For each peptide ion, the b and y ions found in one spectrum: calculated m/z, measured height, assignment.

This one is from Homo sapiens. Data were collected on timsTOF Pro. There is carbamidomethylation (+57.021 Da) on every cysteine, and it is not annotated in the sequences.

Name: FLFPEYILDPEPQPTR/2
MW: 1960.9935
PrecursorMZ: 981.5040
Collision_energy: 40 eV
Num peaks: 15
373.219 88 y3
408.228 72 b3
598.331 74 y5
634.324 54 b5
797.387 68 b6
824.426 83 y7
910.471 100 b7
939.453 92 y8
1023.555 22 b8
1052.537 76 y9
1138.582 57 b9
1165.621 9 y10
1364.677 49 b11
1457.727 97 y12
1554.780 41 y13

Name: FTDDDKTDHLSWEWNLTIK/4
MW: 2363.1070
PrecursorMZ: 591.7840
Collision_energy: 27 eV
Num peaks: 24
260.197 37 y2
361.245 38 y3
387.729 50 y6 2+
474.329 36 y4
479.177 85 b4
538.220 38 b9 2+
588.372 29 y5
594.204 36 b5
594.762 33 b10 2+
638.278 35 b11 2+
722.299 33 b6
731.318 41 b12 2+
774.451 100 y6
795.839 14 b13 2+
821.915 36 y13 2+
885.962 31 y14 2+
888.879 35 b14 2+
903.493 52 y7
938.374 25 b8
945.900 53 b15 2+
1002.442 32 b16 2+
1089.573 25 y8
1176.605 8 y9
1188.517 25 b10

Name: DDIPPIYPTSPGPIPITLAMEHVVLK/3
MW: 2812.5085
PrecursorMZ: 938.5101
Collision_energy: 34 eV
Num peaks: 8
651.335 53 b6
809.473 100 y15 2+
814.398 48 b7
926.513 36 y8
1000.566 60 y19 2+
1012.499 33 b9
1082.098 52 y20 2+
1140.645 29 y10

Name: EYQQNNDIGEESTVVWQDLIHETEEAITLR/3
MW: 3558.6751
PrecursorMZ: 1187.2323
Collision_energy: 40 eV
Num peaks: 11
293.113 74 b2
421.172 100 b3
502.335 65 y4
549.230 31 b4
834.434 56 y14 2+
892.343 8 b7
927.473 51 y15 2+
977.007 66 y16 2+
1005.427 32 b8
1249.624 51 y21 2+
1424.774 53 y12

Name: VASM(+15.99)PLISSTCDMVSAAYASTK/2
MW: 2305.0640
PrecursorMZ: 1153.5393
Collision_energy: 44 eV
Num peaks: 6
335.193 100 y3
406.230 82 y4
502.233 38 b5
569.293 84 y5
728.401 15 b7
1278.570 26 b12

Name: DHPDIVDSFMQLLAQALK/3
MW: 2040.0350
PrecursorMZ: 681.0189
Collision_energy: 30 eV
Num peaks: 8
459.293 100 y4
530.330 63 y5
578.257 75 b5
756.364 92 b13 2+
756.498 80 y7
884.556 82 y8
1026.453 54 b9
1157.493 63 b10

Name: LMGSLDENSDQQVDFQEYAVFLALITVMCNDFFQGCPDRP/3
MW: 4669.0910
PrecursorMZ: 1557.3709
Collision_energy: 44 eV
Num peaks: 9
484.251 74 y4
701.304 68 y6
829.362 21 y7
976.431 84 y8
1035.466 54 y17 2+
1062.441 87 b10
1238.526 10 y10
1352.569 100 y11
1417.626 24 b13